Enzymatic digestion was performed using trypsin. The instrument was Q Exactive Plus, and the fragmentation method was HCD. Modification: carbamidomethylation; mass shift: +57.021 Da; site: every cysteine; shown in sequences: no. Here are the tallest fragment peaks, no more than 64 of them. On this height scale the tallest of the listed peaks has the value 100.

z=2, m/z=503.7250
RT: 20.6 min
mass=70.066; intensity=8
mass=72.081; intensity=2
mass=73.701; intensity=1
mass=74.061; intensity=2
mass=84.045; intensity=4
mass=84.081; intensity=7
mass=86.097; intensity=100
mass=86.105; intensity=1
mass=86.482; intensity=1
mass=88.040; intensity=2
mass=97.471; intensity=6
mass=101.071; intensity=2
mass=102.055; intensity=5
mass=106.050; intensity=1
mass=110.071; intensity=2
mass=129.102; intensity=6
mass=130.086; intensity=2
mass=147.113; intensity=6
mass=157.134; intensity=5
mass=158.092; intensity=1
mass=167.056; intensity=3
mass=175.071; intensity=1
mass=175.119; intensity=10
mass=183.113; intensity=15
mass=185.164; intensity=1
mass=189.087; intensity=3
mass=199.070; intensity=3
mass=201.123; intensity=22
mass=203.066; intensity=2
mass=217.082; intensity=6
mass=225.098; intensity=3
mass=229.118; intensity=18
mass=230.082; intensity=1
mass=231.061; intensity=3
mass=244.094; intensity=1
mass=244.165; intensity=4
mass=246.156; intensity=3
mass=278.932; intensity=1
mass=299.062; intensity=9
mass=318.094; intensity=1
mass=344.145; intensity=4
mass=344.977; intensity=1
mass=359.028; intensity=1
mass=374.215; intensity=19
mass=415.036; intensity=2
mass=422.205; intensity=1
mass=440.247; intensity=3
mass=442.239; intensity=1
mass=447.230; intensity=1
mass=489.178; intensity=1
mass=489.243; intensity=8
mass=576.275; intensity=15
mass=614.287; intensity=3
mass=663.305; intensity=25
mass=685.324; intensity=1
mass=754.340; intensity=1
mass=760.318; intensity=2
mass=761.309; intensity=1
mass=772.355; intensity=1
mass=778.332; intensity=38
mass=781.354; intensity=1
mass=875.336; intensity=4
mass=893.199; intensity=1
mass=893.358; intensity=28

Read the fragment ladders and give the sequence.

Precursor m/z = 503.7250, charge = 2+, neutral mass = 1005.435 Da.

y ions in order from the C-terminus, measured from water plus a proton (19.018):
y1 175.119: +156.101 = R
y2 246.156: +71.037 = A
y3 374.215: +128.059 = Q
y4 489.243: +115.028 = D
y5 576.275: +87.032 = S
y6 663.305: +87.030 = S
y7 778.332: +115.027 = D
y8 893.358: +115.026 = D
Gap between the last y ion and the whole peptide (MH+): 113.08 = L/I

The b ladder begins at 1.007 (a proton) and is read from the N-terminus:
b2 229.118: +228.111 = a gap that could be D + L/I, or E + V, or M + P
b3 344.145: +115.027 = D

The peptide in the match is LDDSSDQAR, at 1005.436 Da by calculation. The steps do not tell L from I, so the letters chosen there are not shown by the ladders.

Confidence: very strong
Peaks accounted for:
86.097: imm. L/I
778.332: y7
893.358: y8
663.305: y6
201.123: a2
374.215: y3
229.118: b2
576.275: y5
175.119: y1
489.243: y4
344.145: b3
84.045: imm. Q-NH3
231.061: internal DD
246.156: y2
88.040: imm. D
760.318: y7-H2O
101.071: imm. Q
203.066: internal DS
158.092: y1-NH3
318.094: internal DDS
175.071: internal SS
244.094: internal DQ